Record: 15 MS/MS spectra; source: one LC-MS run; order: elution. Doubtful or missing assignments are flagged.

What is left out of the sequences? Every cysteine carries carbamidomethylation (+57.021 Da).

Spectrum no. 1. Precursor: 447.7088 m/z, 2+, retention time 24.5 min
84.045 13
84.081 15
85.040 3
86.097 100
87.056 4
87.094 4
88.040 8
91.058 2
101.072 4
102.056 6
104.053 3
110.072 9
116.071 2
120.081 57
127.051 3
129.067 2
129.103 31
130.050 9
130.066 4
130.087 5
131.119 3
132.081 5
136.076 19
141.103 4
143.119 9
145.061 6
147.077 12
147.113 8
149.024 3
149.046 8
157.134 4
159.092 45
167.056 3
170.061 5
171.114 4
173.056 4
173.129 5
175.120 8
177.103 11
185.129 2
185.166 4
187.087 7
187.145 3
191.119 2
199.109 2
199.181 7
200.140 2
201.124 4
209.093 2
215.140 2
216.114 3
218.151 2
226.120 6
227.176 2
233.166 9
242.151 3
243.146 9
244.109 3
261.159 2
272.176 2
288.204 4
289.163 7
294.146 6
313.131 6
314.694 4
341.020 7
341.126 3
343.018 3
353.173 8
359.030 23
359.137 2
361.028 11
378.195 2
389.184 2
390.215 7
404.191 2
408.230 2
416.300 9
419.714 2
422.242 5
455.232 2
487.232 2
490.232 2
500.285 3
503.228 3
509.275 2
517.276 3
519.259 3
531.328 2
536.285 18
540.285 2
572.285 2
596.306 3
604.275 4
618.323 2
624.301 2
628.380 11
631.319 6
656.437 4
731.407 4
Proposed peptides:
- DGWNKFQ (tentative, 40%)
Annotation:
immonium F	120.081
immonium W	159.092
y4	536.285
immonium K-NH3	84.081
immonium Q-NH3	84.045
y1	147.077
y1-NH3	130.050
a1	88.040
y5-NH3(2+)	353.173
internal NKF	390.215
y2	294.146
a2	145.061
y3	422.242
immonium N	87.056
b2	173.056
immonium Q	101.072
y4-NH3	519.259
b3-H2O	341.126
b3	359.137
y1-H2O	129.067

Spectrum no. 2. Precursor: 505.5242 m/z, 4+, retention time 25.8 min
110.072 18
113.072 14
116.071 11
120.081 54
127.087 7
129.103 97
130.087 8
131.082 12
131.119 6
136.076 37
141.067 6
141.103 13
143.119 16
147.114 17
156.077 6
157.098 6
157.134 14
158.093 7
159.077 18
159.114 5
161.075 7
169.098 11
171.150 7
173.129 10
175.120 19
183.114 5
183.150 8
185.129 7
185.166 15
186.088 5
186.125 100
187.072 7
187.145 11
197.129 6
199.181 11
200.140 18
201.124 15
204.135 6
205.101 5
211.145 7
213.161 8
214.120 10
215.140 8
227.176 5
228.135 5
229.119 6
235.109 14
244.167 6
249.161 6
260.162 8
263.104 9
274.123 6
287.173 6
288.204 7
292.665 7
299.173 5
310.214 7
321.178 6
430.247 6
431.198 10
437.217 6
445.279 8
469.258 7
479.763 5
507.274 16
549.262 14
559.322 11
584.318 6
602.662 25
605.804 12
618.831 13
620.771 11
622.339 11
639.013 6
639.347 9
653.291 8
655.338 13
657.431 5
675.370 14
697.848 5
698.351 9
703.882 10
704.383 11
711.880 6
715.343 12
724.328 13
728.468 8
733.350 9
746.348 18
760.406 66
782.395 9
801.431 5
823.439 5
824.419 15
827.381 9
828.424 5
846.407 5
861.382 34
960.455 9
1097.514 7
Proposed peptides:
- NVTGKPLVIHVHASEFDR (tentative, 60%)
- QVSGKPLVIHVHATDFDR (tentative, 40%)
Annotation under the best match:
a2	186.125
y13(2+)	760.406
immonium F	120.081
y7	861.382
y16(3+)	602.662
y1	175.120
immonium H	110.072
y13(3+)	507.274
y9(2+)	549.262
y6	724.328
y11(2+)	655.338
y10(2+)	605.804
b2	214.120
y7(2+)	431.198
y8	960.455
y5	653.291
internal PLV	310.214
y9	1097.514
y1-NH3	158.093
y12(2+)	711.880
a3	287.173
y3	437.217
b6(2+)	299.173

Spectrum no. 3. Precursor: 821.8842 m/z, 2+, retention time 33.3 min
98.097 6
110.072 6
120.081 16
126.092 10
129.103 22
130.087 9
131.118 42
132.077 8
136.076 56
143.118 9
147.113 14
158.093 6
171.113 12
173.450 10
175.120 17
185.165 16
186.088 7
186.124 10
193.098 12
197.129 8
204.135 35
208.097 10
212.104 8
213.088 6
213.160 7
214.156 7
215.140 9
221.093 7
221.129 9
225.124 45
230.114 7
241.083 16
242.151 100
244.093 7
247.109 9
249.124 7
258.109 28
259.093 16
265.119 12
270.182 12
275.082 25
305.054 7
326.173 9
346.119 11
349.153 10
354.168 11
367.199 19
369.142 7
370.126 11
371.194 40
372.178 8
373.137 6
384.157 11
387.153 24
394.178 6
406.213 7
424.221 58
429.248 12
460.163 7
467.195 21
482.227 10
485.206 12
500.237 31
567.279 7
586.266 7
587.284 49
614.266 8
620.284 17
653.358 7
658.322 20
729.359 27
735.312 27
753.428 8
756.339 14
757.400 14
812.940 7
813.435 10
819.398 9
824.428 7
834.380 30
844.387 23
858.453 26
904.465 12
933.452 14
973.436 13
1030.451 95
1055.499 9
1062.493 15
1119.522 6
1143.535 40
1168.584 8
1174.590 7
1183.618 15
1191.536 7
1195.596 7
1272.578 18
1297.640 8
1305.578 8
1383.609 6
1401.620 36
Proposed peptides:
- IQEELGDAAQ(deam)YGYGK (good, 95%)
Mods: deamidation on Q10
Theoretical neutral mass: 1641.7522 Da
Matched intensity: 55%
Residues the ladder does not order: I1-Q2, D7-Q10
Annotation:
b2	242.151
y10	1030.451
y4	424.221
immonium Y	136.076
y5	587.284
b2-NH3	225.124
b3	371.194
y11	1143.535
y13	1401.620
y2	204.135
b4	500.237
internal QE	258.109
internal QEE	387.153
y1-H2O	129.103
y3	367.199
y12	1272.578
internal EE	259.093
internal EE-H2O	241.083
y14-H2O(2+)	756.339
y1	147.113
y9	973.436
internal YG-CO	193.098
internal LG	171.113
internal YGY	384.157
b3-NH3	354.168
y2-H2O	186.124
b4-H2O	482.227
y1-NH3	130.087
internal LG-CO	143.118
internal EEL	372.178
y4-H2O	406.213
a2	214.156
internal QE-CO	230.114
internal GDA	244.093
internal QEE-H2O	369.142
internal YG	221.093
y13-H2O	1383.609

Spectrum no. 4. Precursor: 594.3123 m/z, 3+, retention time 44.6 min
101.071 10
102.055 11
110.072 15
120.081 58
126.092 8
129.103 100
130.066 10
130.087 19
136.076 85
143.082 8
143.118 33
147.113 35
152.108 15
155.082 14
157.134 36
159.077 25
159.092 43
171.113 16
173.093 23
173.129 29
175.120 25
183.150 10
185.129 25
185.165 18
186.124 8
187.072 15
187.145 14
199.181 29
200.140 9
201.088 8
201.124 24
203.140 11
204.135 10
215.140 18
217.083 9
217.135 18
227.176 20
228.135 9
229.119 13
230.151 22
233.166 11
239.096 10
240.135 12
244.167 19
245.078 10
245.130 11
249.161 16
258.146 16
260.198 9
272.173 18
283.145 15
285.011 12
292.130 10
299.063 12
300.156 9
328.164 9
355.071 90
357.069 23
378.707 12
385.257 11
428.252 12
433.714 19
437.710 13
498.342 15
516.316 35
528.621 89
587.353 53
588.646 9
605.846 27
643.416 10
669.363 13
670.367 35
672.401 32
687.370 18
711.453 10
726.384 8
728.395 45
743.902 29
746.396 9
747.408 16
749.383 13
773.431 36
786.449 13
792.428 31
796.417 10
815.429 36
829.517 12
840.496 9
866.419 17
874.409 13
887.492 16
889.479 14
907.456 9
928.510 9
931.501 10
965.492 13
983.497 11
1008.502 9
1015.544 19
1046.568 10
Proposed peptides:
- SK(me)AGYLDTGTWAANAIK (fair, 65%)
- SKAGYLD(me)TGTWAANAIK (speculative, 25%)
Annotation under the best match:
y1-H2O	129.103
immonium Y	136.076
y6	587.353
immonium W	159.092
y7	773.431
y5	516.316
y1	147.113
b2	230.151
y1-NH3	130.087
b7	749.383
y4-NH3	428.252
y7-NH3(2+)	378.707
y9	931.501
internal AGY	292.130
b10	1008.502
b9	907.456
y2	260.198
internal AANA	328.164

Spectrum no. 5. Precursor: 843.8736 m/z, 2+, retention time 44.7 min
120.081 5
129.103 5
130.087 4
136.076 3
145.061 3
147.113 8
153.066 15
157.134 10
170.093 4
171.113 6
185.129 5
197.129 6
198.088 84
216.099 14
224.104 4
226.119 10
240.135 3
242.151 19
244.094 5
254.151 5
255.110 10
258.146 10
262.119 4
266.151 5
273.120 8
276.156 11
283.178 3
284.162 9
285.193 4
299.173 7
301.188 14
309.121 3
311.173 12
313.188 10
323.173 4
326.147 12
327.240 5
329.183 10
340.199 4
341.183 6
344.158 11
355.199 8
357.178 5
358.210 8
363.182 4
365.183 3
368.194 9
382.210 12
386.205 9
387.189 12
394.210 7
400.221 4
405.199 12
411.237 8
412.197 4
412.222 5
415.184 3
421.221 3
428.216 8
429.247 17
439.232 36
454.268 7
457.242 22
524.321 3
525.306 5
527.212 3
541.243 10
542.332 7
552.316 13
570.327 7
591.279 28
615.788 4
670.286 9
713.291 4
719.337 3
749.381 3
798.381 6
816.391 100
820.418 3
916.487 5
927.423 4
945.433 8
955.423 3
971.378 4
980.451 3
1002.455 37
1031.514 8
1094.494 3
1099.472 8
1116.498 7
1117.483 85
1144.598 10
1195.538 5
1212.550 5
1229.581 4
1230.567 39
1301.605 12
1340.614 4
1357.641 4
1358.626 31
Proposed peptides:
- FNTETNCACILGMR (tentative, 60%)
Annotation:
y10	1195.538
immonium F	120.081
y3	363.182
b2	262.119
y8	980.451
y9	1094.494
y6	749.381
y7	820.418

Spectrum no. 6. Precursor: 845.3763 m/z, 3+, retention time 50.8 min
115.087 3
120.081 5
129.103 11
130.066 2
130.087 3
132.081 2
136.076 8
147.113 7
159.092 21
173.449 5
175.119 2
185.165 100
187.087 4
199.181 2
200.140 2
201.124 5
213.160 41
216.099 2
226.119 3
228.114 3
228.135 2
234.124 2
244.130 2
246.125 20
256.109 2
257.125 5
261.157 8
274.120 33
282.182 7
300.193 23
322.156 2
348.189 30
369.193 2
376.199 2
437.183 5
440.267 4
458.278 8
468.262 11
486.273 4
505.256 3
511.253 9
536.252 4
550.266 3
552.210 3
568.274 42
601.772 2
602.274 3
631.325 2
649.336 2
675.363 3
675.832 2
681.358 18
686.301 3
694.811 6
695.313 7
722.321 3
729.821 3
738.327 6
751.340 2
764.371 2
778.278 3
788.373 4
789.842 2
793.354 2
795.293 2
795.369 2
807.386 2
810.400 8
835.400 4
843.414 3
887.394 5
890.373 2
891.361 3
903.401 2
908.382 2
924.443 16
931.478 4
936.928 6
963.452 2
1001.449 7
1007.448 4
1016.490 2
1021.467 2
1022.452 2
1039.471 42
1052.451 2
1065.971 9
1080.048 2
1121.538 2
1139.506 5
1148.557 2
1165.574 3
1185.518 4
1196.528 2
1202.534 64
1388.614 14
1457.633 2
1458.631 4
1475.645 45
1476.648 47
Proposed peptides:
- AANFEEVCLGYSKE(me)EAMEEASR (speculative, 15%)
- AANFEEVCLGYSKEE(me)AMEEASR (speculative, 15%)
- AANFEEVCLGYSK(me)EEAMEEASR (speculative, 5%)
Annotation under the best match:
y18(2+)	1065.971
immonium Y	136.076
y17(2+)	1001.449
y16(2+)	936.928
immonium F	120.081
y15(2+)	887.394
y19(2+)	1139.506
b3	257.125
y6	722.321
a2	115.087
y7	793.354
y1	175.119
y20(2+)	1196.528
y14(2+)	807.386

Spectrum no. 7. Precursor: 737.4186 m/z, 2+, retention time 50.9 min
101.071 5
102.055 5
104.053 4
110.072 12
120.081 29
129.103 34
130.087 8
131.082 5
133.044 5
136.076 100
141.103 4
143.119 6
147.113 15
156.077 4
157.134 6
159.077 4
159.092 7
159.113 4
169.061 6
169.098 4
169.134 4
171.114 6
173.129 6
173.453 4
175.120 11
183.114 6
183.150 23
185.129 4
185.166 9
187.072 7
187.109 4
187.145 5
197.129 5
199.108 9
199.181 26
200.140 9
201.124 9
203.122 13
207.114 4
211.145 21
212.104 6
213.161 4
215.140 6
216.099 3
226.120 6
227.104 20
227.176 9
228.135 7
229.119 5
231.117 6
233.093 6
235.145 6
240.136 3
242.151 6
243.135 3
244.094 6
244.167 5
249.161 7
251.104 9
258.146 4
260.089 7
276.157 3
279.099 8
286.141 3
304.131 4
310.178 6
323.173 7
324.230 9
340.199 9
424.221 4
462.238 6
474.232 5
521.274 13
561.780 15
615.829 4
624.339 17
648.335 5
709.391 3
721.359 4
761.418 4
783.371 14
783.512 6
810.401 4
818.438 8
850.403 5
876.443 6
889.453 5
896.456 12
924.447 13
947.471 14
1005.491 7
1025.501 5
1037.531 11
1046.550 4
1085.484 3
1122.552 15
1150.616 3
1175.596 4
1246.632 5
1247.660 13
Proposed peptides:
- LLPLINTSTPNKY (firm, 99%)
Mods: none
Theoretical neutral mass: 1472.8239 Da
Matched intensity: 28%
Residues the ladder does not order: T7-T9, K12-Y13
Annotation:
immonium Y	136.076
a2	199.181
y11(2+)	624.339
y4	521.274
y11	1247.660
y8	924.447
y9	1037.531
b3	324.230
internal PNK	340.199
b2	227.176
y2	310.178
y11-NH3(2+)	615.829
y7	810.401
y3	424.221
internal STP	286.141
y10	1150.616

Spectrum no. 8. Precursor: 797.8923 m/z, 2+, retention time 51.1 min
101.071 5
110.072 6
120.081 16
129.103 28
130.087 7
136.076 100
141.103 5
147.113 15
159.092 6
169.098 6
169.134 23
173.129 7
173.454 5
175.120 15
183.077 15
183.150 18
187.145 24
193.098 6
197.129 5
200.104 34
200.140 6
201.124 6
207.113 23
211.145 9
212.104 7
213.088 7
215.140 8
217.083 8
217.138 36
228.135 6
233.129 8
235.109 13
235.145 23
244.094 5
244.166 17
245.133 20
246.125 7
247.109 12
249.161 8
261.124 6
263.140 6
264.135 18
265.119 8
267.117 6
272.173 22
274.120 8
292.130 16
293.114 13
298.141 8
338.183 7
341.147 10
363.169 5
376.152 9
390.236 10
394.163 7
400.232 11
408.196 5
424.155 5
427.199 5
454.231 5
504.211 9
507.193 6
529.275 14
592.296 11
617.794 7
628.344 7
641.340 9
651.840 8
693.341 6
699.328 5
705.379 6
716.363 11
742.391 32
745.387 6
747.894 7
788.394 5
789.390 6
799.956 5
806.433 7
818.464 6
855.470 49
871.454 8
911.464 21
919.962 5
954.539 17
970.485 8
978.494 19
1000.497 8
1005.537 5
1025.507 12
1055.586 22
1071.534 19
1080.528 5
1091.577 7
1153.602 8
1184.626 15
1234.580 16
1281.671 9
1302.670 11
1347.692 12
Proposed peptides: unidentified

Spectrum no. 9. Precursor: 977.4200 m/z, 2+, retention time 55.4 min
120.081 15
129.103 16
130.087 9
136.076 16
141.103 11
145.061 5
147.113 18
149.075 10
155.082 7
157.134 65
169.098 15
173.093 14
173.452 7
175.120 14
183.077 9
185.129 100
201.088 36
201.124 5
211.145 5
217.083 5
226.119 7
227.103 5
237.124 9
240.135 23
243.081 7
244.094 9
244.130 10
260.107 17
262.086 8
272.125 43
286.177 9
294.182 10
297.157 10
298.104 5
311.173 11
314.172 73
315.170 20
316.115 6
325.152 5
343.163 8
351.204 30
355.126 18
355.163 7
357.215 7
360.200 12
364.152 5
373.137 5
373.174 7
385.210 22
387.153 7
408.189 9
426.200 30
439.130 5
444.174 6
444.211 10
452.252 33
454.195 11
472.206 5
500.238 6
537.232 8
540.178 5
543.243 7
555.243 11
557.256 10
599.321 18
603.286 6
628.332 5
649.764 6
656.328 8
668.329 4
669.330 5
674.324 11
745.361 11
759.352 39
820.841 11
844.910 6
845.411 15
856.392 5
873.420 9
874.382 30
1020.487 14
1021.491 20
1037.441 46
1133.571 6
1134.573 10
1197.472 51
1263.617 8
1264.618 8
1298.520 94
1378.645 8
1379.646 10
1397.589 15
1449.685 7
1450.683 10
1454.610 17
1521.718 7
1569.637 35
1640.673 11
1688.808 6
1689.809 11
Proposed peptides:
- IAEAN(deam)GVTCYDCFTGFK (firm, 99%)
Mods: deamidation on N5
Theoretical neutral mass: 1952.8285 Da
Matched intensity: 65%
Residues the ladder does not order: I1-A2
Annotation:
b2	185.129
y10	1298.520
b3	314.172
a2	157.134
y9	1197.472
y8	1037.441
internal AEA	272.125
y6	759.352
internal AE	201.088
y13	1569.637
y4	452.252
y3	351.204
y7	874.382
b4	385.210
y1	147.113
y5	599.321
y12	1454.610
y1-H2O	129.103
immonium Y	136.076
y11	1397.589
immonium F	120.081
internal AE-CO	173.093
y14(2+)	820.841
y14	1640.673
b6	557.256
y2	294.182
y1-NH3	130.087
a3	286.177
internal AN(deam)G	244.094
internal AE-H2O	183.077
internal AN(deam)GV	343.163
b7	656.328
internal TC	262.086
a4	357.215
internal N(deam)GVT	373.174
internal AEAN(deam)	387.153
y10(2+)	649.764
internal EAN(deam)	316.115
b5	500.238
internal EAN(deam)G	373.137
a7	628.332
internal CYD	439.130
internal VT	201.124
internal TCYD	540.178
internal EAN(deam)-H2O	298.104

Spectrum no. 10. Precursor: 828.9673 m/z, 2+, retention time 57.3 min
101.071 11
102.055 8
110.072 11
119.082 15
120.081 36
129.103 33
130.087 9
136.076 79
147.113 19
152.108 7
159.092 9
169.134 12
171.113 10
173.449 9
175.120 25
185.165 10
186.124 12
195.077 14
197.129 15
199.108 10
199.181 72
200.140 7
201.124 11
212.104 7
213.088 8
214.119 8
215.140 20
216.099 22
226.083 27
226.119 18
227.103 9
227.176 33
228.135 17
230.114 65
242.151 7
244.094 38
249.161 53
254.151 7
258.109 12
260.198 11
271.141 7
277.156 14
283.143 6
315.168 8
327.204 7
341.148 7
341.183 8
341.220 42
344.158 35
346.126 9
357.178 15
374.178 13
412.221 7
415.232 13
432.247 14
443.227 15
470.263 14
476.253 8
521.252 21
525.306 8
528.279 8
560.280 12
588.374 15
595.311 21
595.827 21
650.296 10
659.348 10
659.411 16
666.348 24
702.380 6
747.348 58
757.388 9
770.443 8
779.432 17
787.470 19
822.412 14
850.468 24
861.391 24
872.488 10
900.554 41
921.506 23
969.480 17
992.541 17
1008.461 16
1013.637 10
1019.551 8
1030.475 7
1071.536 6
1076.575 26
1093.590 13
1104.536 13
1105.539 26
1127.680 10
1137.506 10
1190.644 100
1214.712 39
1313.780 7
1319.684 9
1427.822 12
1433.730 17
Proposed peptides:
- TQNVSNIIQAGGTILK (firm, 99%)
Mods: none
Theoretical neutral mass: 1655.9206 Da
Matched intensity: 22%
Residues the ladder does not order: T1-Q2, G11-I14
Annotation:
b2	230.114
y9	900.554
y12	1214.712
b3	344.158
y1-H2O	129.103
y1	147.113
y8	787.470
y7	659.411
b4	443.227
y6	588.374
a4	415.232
y14	1427.822
immonium Q	101.071
y2	260.198
y11	1127.680
y10	1013.637
y1-NH3	130.087
b7	757.388
y8-NH3	770.443
b2-NH3	213.088
b2-H2O	212.104
y13	1313.780

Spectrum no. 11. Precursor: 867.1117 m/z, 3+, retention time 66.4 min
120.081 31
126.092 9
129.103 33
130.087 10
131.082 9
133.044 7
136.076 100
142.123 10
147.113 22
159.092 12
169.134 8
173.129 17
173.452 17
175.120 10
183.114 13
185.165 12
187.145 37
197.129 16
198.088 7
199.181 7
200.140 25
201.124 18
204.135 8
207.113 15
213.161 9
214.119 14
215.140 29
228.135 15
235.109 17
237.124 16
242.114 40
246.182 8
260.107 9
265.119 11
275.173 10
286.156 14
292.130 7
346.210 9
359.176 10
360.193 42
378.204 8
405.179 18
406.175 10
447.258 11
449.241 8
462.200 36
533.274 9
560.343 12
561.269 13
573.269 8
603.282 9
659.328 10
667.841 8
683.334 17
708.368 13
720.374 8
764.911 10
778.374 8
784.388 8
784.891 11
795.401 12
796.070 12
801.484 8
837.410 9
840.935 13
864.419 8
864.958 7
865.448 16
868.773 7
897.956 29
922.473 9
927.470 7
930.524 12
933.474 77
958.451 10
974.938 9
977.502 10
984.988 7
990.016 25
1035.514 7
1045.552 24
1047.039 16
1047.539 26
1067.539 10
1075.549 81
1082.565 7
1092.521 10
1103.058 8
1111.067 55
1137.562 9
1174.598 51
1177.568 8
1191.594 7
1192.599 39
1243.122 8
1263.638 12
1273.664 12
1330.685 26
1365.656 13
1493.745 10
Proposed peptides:
- LTYAGNLANLEDIEGRPNYTFVK via the M+1 peak (firm, 99%)
Mods: none
Theoretical neutral mass: 2597.3126 Da
Matched intensity: 52%
Residues the ladder does not order: E11-T20
Annotation:
immonium Y	136.076
y19(2+)	1075.549
y16(2+)	933.474
y20(2+)	1111.067
b3-H2O	360.193
y21(2+)	1192.599
a2	187.145
y1-H2O	129.103
immonium F	120.081
y15(2+)	897.956
b2	215.140
y18(2+)+i	1047.539
y17(2+)	990.016
internal NL-CO	200.140
y1	147.113
internal YA	235.109
y3(2+)	197.129
y18(2+)	1047.039
internal TY-CO	237.124
internal NL	228.135
internal YA-CO	207.113
y14(2+)	840.935
y21(3+)	795.401
y13(2+)+i	784.891
internal TY	265.119
y1-NH3	130.087
internal YAGN	406.175
b6-NH3	603.282
y13(2+)	784.388
b4	449.241
b3	378.204
y22(2+)	1243.122
y2	246.182
internal YAG	292.130

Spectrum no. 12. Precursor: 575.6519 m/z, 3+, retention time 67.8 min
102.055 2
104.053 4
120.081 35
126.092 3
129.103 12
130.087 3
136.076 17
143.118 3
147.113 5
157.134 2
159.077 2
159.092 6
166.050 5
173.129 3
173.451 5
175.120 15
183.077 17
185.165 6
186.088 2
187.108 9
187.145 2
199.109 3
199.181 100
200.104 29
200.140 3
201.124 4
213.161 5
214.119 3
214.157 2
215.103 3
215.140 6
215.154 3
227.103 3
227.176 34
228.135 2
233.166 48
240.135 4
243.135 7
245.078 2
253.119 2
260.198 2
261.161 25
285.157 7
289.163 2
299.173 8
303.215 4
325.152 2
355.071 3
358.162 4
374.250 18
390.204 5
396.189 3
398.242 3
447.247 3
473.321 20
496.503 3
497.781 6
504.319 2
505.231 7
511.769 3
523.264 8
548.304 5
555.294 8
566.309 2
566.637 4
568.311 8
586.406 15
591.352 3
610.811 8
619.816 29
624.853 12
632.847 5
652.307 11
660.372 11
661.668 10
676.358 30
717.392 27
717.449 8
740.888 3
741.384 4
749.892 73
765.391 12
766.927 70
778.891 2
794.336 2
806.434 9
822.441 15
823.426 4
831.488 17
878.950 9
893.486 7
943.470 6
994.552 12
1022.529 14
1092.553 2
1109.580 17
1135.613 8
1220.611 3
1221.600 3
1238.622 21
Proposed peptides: no peptide assigned

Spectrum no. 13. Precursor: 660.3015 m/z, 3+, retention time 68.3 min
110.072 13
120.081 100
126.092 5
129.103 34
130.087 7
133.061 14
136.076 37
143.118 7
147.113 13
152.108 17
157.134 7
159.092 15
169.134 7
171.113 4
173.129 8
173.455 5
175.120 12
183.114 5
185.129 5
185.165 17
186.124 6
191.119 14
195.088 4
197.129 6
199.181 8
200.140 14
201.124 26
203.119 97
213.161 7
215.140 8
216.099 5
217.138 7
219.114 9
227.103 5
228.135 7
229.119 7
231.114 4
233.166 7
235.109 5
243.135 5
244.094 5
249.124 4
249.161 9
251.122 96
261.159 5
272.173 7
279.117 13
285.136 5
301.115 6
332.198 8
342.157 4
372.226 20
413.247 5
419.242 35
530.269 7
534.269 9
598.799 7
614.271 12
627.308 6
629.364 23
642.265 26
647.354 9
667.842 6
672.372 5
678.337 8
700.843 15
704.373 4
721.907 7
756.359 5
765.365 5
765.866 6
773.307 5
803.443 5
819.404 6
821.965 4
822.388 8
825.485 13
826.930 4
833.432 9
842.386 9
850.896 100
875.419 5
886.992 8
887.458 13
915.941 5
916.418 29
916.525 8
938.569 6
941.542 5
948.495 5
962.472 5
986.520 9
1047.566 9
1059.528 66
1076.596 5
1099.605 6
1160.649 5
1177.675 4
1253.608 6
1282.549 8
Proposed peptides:
- FMGNEFGHPEWIDFPR (firm, 99%)
Mods: none
Theoretical neutral mass: 1977.8832 Da
Matched intensity: 49%
Residues the ladder does not order: none
Annotation:
y14(2+)	850.896
immonium F	120.081
a2	251.122
y8	1059.528
y3	419.242
y15(2+)	916.418
internal ID-CO	201.124
y11(2+)	700.843
immonium W	159.092
b2	279.117
immonium H	110.072
y1	175.120
y5	647.354
y14-NH3(2+)	842.386
y6	833.432
y4	534.269
y13(2+)	822.388
y8(2+)	530.269
internal ID	229.119
y2	272.173
y9(2+)	598.799
y10	1253.608
y12(2+)+i	765.866
internal GNE	301.115
y10(2+)	627.308
y12(2+)	765.365
internal NE-CO	216.099
internal PE	227.103
y12-H2O(2+)	756.359
internal NE	244.094
y7	962.472
internal GH	195.088
internal FGH	342.157

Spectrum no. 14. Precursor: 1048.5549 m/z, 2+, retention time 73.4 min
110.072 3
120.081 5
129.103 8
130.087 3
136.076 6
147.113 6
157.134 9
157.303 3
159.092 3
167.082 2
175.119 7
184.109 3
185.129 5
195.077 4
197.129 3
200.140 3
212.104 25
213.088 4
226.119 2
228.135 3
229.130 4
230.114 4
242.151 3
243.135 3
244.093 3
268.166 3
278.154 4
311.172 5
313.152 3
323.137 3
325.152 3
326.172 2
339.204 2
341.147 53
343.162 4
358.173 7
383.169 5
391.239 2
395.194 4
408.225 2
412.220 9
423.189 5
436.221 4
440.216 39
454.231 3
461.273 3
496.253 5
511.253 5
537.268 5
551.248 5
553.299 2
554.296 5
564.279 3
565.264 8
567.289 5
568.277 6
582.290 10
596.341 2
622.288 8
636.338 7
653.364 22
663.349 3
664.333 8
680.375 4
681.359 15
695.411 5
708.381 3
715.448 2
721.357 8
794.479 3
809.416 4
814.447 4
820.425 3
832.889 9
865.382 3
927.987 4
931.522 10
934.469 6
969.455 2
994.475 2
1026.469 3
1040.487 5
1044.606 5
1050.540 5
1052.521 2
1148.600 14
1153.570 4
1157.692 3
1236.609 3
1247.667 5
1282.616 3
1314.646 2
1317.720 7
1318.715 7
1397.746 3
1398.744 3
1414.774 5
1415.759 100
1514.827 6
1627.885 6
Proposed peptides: unassigned

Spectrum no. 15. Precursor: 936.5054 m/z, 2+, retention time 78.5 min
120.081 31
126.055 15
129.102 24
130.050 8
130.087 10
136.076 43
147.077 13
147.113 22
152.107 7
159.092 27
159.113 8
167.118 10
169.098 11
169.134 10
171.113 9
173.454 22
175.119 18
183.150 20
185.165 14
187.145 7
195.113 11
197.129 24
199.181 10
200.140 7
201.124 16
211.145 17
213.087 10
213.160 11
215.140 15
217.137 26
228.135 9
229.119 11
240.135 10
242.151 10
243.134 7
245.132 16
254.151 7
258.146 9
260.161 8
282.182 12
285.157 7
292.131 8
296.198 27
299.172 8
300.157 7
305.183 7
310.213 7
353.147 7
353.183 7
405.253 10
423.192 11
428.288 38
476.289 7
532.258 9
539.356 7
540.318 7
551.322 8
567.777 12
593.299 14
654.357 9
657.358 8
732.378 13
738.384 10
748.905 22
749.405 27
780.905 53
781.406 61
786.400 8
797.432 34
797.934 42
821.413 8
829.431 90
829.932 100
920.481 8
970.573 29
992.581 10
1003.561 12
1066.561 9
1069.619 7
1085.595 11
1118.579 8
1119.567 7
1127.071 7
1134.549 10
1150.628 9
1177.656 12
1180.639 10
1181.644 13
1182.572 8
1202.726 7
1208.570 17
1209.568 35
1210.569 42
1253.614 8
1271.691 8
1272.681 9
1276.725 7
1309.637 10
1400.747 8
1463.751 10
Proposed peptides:
- LVPPPLAFDVLDAVM(ox)EK via the M+2 peak (firm, 99%)
Mods: oxidation on M15
Theoretical neutral mass: 1868.9958 Da
Matched intensity: 43%
Residues the ladder does not order: L1-V2, P5-L6, F8-D9, L11-D12, A13-V14, M15-E16
Annotation:
y15(2+)+i	829.932
y15(2+)	829.431
y14(2+)+i	781.406
y14(2+)	780.905
y15-CH4SO(2+)+i	797.934
y15-CH4SO(2+)	797.432
immonium F	120.081
y14-CH4SO(2+)+i	749.405
y1-H2O	129.102
y14-CH4SO(2+)	748.905
y1	147.113
y5	593.299
a2	185.165
y13(2+)	732.378
internal PLA	282.182
y3	423.192
b2	213.160
y13	1463.751
y1-NH3	130.087
internal PPPL	405.253
y2-H2O	258.146
y10	1182.572
y8	920.481
y11	1253.614
y7	821.413
y10-CH4SO	1118.579
internal LDA	300.157
internal PPPLA	476.289
b3	310.213

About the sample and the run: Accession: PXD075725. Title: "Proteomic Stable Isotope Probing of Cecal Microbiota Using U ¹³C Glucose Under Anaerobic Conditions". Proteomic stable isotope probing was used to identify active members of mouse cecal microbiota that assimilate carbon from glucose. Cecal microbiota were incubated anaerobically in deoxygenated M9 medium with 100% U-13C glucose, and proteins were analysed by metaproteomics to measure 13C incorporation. Sample details: organism: mouse cecal microbiota; treatment: 100% U-13C glucose labelling; medium: deoxygenated M9 medium with 0.3 g/L sodium thioglycolate; setting: anaerobic incubation. Enzyme used for proteolysis: trypsin. These are HCD spectra acquired on Orbitrap Fusion Lumos.